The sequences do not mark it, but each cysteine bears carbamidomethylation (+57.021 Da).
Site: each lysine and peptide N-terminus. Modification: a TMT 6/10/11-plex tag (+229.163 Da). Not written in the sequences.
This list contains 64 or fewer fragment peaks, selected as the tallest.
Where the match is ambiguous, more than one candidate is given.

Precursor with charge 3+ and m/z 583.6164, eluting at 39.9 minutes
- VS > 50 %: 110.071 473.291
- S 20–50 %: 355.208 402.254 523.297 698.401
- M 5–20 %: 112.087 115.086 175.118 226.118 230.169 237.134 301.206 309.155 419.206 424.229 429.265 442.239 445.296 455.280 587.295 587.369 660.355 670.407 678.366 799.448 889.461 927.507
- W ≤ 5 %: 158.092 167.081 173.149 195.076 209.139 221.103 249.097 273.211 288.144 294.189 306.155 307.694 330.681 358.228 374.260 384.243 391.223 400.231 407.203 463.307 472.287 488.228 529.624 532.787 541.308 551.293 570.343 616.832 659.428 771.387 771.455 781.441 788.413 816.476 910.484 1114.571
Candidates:
1. ATAPQTQHVS[Phospho]PM[Oxidation]R (confidence 99%)
Chemical formula: C67[13C]4H119N21[15N]O25PS
Explained intensity: 67%
Bonds covered: 10 of 12
Source protein: Elongation factor 1-delta (EEF1D, P29692)
Protein positions: 124-136
Protein's organism: Homo sapiens
Observed mass: 1747.827 Da
Order not fixed by the main ion series: V9-S10, P11-M12
Explained peaks: 110.071: immonium H | 112.087: immonium R-NH3 | 158.092: y1-NH3 | 175.118: y1 | 209.139: internal HV-CO | 226.118: internal PQ | 230.169: cleaved tag | 237.134: internal HV | 273.211: a1 | 301.206: b1 | 355.208: y3-CH4SO | 374.260: a2 | 384.243: b2-H2O | 402.254: b2 | 419.206: y3 | 445.296: a3 | 455.280: b3-H2O | 473.291: b3 | 488.228: y4-H3PO4 | 532.787: b8++ | 570.343: b4 | 587.295: y5-H3PO4 | 616.832: b10-H3PO4++ | 670.407: a5 | 698.401: b5 | 771.455: a6 | 781.441: b6-H2O | 799.448: b6 | 910.484: b7-NH3 | 927.507: b7

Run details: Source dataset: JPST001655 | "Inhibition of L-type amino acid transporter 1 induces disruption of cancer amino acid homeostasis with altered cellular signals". Sample: Homo sapiens. Sample conditions: material: biliary tract cancer cells; strain: KKU-100; time: 15 min; extract: Fe(III)-IMAC phosphopeptide enrichment. Proteins were proteolysed with trypsin. Instrument: Q Exactive.